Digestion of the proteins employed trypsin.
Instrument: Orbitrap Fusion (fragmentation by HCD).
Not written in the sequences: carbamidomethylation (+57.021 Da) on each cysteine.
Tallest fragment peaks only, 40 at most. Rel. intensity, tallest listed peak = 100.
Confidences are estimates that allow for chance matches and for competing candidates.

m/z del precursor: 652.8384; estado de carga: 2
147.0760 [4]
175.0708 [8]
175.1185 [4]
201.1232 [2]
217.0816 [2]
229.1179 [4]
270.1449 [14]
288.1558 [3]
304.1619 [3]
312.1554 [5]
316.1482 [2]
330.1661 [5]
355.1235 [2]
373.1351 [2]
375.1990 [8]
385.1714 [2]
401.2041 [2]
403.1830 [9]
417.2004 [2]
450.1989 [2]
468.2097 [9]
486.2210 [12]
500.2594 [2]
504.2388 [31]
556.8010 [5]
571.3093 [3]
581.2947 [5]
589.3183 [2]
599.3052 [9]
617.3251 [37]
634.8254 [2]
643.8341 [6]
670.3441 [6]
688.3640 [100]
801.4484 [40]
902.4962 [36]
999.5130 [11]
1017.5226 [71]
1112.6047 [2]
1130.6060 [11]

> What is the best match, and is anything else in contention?
SSIDTIAIEAER (confidence 99%)

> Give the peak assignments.
  175.1185 y1
  304.1619 y2
  375.1990 y3
  902.4962 y8
  1017.5226 y9
  1130.6060 y10
  175.0708 b2
  288.1558 b3
  403.1830 b4
  999.5130 y9-H2O
  500.2594 y9-H2O²⁺
  1112.6047 y10-H2O
  556.8010 y10-H2O²⁺
  270.1449 b3-H2O
  385.1714 b4-H2O
  486.2210 b5-H2O
  599.3052 b6-H2O
  670.3441 b7-H2O
  147.0760 a2
  643.8341 p-H2O²⁺
  201.1232 int. SI
  217.0816 int. DT
  229.1179 int. ID
  312.1554 int. IDT-H2O
  316.1482 int. SID
  330.1661 int. IDT
  401.2041 int. DTIA
  417.2004 int. SIDT